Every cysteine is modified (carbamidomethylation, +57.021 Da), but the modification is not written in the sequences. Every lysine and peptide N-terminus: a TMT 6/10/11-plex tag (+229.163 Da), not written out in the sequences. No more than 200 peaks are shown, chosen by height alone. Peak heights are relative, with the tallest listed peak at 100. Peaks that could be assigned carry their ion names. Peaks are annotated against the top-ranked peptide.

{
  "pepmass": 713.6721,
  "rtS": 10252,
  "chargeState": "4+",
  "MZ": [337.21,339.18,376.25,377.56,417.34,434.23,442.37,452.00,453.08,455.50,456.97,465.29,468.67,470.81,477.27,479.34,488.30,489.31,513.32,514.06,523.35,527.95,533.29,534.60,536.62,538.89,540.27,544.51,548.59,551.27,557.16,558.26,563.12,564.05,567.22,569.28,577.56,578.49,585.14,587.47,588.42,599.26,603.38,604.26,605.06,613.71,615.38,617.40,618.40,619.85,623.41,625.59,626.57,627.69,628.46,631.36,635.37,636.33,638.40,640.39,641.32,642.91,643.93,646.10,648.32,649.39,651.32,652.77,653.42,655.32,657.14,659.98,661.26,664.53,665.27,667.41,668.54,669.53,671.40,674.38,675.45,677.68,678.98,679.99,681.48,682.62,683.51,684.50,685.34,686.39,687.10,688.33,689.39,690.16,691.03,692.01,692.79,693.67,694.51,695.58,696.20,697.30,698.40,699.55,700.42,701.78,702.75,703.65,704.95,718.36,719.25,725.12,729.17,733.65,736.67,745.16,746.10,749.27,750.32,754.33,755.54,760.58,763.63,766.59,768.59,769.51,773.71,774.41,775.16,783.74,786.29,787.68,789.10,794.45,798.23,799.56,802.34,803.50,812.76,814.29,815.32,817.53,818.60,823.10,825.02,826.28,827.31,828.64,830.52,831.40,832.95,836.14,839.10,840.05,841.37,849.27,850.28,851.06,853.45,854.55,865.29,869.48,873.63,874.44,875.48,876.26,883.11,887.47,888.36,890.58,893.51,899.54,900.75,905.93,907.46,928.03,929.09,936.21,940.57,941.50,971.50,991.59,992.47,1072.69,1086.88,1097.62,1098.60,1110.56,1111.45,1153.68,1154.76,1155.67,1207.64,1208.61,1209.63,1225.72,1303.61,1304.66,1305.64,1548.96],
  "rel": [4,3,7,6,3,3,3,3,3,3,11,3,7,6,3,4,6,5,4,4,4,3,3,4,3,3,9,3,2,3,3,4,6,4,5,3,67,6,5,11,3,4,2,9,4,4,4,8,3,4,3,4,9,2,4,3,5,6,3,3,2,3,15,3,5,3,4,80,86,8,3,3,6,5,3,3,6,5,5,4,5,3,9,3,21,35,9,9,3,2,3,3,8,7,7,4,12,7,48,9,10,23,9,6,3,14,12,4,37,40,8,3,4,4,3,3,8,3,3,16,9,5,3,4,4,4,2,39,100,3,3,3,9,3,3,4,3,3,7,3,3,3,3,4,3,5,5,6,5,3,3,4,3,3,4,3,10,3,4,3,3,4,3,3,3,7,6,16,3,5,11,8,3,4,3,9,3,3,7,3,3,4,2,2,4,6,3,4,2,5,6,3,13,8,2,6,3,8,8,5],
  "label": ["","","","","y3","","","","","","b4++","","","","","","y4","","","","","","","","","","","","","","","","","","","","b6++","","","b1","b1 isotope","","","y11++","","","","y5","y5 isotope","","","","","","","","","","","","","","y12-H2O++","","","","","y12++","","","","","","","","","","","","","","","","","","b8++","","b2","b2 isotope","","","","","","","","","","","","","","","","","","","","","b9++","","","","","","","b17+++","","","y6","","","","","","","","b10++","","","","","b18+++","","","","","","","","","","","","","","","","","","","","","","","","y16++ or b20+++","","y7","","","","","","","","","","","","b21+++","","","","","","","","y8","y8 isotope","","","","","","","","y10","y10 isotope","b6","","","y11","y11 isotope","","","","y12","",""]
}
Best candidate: KPPMLQPLALPPGLSVHQ(+0.98)ALER
P(correct): 0.90
Elemental formula: C125[13C]8H221N31[15N]2O33S | Calculated mass: 2850.6559 Da | Share of listed intensity explained: 30% | From protein: Phosphoribosylformylglycinamidine synthase (PFAS, O15067) | Protein's organism: Homo sapiens | Neutral mass: 2850.659 Da | Order taken from the database: P3-M4, L5-Q6, P7-L8, G13-L14, L20-E21

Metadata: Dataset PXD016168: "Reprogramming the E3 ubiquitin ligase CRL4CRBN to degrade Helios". The sample was taken from Homo sapiens. Digestion of the proteins employed trypsin. How were the spectra acquired? On Orbitrap Fusion Lumos, using CID. Low-resolution MS/MS; allow 0.5 m/z on fragment masses.